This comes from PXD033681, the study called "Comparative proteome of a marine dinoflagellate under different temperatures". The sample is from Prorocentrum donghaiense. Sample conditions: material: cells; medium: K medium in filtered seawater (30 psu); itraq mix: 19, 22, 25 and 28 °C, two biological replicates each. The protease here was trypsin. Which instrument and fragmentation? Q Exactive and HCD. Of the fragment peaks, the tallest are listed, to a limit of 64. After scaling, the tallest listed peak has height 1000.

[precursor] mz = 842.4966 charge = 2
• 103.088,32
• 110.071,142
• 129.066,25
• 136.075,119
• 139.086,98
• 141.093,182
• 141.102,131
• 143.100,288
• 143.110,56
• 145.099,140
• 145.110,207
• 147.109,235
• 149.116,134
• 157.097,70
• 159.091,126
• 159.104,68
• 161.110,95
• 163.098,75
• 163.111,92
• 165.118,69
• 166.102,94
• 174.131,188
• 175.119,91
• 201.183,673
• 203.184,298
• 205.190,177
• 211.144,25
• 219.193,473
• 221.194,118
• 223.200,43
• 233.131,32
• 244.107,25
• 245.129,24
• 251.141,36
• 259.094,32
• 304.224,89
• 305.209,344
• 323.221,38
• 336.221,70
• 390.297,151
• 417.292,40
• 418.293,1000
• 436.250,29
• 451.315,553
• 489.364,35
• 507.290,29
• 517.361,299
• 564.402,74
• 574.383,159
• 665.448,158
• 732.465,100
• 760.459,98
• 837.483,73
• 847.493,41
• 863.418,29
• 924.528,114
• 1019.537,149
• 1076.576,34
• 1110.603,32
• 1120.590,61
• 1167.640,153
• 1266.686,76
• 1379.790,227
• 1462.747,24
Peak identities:
* 451.315 = y1
* 564.402 = y2
* 665.448 = y3
* 837.483 = y5
* 924.528 = y6
* 1110.603 = y7
* 1167.640 = y8
* 1266.686 = y9
* 418.293 = b1
* 517.361 = b2
* 574.383 = b3
* 760.459 = b4
* 847.493 = b5
* 1019.537 = b7
* 1120.590 = b8
* 390.297 = a1
* 489.364 = a2
* 732.465 = a4
* 159.091 = imm. W
* 305.209 = intact tag
Suggested sequence: [+304.2054]-LVGWSGDTIK[+304.2054]
ID confidence: secure, 99%
Other contenders: none
Modified residues: an iTRAQ 8-plex tag on the N-terminus and an iTRAQ 8-plex tag on K10; Molecular formula: C63[13C]14H126N18[15N]2O21; Bond coverage: 8 of 9; Precursor neutral mass: 1682.979 Da